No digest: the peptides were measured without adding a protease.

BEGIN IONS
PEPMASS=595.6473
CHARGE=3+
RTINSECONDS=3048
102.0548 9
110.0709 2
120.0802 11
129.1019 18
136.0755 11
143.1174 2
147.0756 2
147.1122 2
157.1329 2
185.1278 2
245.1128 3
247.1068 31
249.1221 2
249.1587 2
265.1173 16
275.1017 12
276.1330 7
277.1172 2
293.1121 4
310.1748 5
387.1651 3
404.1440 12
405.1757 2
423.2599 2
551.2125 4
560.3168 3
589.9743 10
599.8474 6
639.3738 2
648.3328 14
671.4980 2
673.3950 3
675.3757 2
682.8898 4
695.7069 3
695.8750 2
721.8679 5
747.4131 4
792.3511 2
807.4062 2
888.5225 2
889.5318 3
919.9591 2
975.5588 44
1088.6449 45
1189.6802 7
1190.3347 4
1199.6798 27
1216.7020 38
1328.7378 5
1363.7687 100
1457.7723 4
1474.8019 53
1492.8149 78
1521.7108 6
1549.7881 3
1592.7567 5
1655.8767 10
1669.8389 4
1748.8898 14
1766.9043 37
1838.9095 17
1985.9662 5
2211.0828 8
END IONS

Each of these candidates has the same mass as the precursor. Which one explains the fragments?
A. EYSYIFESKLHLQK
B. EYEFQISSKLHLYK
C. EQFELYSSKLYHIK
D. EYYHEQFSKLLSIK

Candidate B, EYEFQISSKLHLYK. Matched b and y ions: 4 for A, 13 for B, 7 for C and 4 for D.

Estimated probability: 0.99
Ions assigned:
m/z 147.1122: y1
m/z 310.1748: y2
m/z 423.2599: y3
m/z 560.3168: y4
m/z 673.3950: y5
m/z 888.5225: y7
m/z 975.5588: y8
m/z 1088.6449: y9
m/z 1216.7020: y10
m/z 1363.7687: y11
m/z 1492.8149: y12
m/z 1655.8767: y13
m/z 293.1121: b2
m/z 129.1019: y1-H2O
m/z 147.0756: y2-NH3++
m/z 1199.6798: y10-NH3
m/z 599.8474: y10-H2O++
m/z 1474.8019: y12-H2O
m/z 275.1017: b2-H2O
m/z 404.1440: b3-H2O
m/z 551.2125: b4-H2O
m/z 792.3511: b6-H2O
m/z 102.0548: a1
m/z 265.1173: a2
m/z 249.1221: internal EF-CO
m/z 276.1330: internal FQ
m/z 277.1172: internal EF
m/z 387.1651: internal EFQ-H2O
m/z 405.1757: internal EFQ
m/z 110.0709: imm(H)
m/z 120.0802: imm(F)
m/z 136.0755: imm(Y)
m/z 889.5318: y7 iso1